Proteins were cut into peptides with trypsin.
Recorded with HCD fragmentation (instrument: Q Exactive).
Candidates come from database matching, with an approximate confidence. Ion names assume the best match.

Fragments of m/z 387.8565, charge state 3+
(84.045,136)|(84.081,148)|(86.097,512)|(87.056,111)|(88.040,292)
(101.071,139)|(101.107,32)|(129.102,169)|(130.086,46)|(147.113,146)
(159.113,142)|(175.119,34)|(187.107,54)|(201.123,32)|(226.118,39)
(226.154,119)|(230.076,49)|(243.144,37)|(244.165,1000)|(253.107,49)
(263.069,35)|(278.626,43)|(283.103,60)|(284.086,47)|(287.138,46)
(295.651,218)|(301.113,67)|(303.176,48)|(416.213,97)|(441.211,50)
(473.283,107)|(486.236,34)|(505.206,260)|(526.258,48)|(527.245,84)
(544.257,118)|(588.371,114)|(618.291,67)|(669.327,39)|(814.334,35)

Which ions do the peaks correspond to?
y1+ +K (147.113), y2+ +P (244.165), y4+ +GD (416.213), b2+ +NK (243.144), b4+ +M[+15.9949]D (505.206), b4++ (253.107), b5+ +I (618.291), y1-H2O+ (129.102), y1-NH3+ (130.086), y2-H2O+ (226.154), y5-H2O+ (526.258), y5-NH3+ (527.245), b2-NH3+ (226.118), b4-CH4SO+ (441.211), a1+ (87.056), internal-M[+15.9949]D (263.069), internal-QGD (301.113), Imm-Q-NH3 (84.045), Imm-K-NH3 (84.081), Imm-L/I (86.097), Imm-D (88.040), Imm-Q (101.071), Imm-K (101.107)

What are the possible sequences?
NKM[+15.9949]DIQGDPK - 99%

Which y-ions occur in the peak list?
y1, y2 and y4.

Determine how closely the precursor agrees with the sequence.
Expected m/z 387.8571; deviation -1.6 ppm.

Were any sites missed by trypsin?
1, C-terminal to K2.

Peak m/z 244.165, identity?
The annotation at m/z 244.165 is y2+, which stands for the last 2 residues (PK), charge 1+.